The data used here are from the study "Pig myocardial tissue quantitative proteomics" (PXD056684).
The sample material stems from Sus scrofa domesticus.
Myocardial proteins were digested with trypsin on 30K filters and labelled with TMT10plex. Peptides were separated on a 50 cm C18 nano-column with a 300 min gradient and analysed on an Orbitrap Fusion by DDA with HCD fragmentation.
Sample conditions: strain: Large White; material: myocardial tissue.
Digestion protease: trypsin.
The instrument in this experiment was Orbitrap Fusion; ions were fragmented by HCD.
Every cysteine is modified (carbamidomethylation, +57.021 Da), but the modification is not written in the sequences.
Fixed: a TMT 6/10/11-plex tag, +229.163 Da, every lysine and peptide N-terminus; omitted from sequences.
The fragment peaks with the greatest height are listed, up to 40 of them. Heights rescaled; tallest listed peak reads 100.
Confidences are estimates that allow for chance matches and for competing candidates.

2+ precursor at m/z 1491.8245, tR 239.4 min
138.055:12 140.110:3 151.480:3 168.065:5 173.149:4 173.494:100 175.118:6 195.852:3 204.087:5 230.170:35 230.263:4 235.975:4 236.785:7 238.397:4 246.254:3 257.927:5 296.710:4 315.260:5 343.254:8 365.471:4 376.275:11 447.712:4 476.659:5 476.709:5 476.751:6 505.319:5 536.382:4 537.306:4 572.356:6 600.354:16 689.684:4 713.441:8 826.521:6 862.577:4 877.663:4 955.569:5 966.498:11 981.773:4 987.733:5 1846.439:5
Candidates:
- IQEIIEQLDVTTSEYEKEK | 90%
Monoisotopic mass: 2981.6417 Da; Precursor mass error: -2.4 ppm; Matched intensity: 32%; Cleavages seen: 8 of 18; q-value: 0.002
Annotated peaks:
230.170,tag ion
600.354,b3
376.275,y1
713.441,b4
343.254,b1
826.521,b5
572.356,a3
955.569,b6
315.260,a1
505.319,y2
862.577,y3